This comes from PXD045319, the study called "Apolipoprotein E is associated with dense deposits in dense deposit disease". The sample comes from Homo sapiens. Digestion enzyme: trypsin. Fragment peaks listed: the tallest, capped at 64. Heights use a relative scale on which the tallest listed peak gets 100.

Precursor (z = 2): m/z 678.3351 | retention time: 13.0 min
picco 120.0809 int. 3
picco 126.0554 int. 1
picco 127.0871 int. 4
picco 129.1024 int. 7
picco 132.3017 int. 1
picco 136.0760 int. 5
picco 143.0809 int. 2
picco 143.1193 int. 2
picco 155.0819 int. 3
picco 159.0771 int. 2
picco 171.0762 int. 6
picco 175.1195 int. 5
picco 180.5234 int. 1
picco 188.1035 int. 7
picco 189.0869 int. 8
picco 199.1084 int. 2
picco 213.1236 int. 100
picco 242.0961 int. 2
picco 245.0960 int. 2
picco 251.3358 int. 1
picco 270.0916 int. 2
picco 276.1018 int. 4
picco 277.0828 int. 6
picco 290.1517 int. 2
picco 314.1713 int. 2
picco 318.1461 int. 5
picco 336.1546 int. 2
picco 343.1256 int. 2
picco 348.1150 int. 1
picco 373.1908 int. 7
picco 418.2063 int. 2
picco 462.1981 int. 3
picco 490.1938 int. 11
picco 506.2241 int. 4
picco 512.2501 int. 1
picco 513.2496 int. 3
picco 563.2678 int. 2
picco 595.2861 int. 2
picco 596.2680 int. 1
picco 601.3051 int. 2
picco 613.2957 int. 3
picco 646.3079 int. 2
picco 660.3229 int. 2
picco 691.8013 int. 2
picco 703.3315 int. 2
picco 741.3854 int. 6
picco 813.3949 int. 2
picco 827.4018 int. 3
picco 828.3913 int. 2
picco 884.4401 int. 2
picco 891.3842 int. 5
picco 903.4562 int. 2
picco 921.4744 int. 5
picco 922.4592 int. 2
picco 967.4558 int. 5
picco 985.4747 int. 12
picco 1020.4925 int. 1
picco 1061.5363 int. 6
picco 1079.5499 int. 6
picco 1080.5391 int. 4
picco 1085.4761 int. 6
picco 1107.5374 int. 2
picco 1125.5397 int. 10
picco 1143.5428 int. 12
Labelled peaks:
213.1236 → y2 +PP
314.1713 → y3 +T
159.0771 → b2 +GT
1143.5428 → b11
513.2496 → b5-H2O
1079.5499 → b11-CH4SO
1125.5397 → b11-H2O
563.2678 → b11-H2O(2+)
373.1908 → internal PM[Oxidation]K
512.2501 → internal PNTQA
613.2957 → internal PNTQAT
Peptide: GTPM[Oxidation]KPNTQATPP
Chance of being right: 90%
Share of listed intensity explained: 44%
Backbone bonds with an ion: 3 of 12
Protein match: Intercellular adhesion molecule 1 (ICAM1, P05362)
Species: Homo sapiens
Observed mass: 1354.656 Da